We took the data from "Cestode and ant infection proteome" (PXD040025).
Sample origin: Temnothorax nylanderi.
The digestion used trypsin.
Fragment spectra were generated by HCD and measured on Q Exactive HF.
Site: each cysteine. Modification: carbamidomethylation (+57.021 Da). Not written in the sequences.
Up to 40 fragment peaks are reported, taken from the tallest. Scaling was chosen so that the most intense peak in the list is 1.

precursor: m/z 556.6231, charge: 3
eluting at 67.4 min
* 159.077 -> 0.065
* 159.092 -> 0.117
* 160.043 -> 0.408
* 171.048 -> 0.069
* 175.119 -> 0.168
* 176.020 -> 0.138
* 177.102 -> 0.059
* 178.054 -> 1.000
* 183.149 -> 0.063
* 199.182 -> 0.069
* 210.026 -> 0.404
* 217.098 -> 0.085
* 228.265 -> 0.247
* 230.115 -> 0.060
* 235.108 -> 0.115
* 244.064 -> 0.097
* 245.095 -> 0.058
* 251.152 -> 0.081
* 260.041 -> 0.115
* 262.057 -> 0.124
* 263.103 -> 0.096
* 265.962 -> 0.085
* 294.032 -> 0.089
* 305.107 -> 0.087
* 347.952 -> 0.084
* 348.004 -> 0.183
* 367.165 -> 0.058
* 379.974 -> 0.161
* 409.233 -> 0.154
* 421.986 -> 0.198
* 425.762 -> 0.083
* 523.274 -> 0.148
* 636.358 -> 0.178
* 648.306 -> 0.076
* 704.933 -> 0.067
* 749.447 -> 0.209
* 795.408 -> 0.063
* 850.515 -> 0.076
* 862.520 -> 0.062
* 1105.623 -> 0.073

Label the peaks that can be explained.
175.119 (y1); 235.108 (a2); 245.095 (b2-H2O); 263.103 (b2); 409.233 (y3); 523.274 (y4); 636.358 (y5); 749.447 (y6); 862.520 (y7); 1105.623 (y9)

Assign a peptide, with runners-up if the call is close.
FDTQANEILINPHR
Est. probability: 99%

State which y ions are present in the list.
y1, y3, y4, y5, y6, y7 and y9.

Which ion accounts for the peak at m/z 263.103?
At m/z 263.103: b2, corresponding to the first 2 residues (FD), charge 1+.

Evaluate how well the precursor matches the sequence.
The theoretical value, m/z 556.6215, yields a relative error of +2.8 ppm.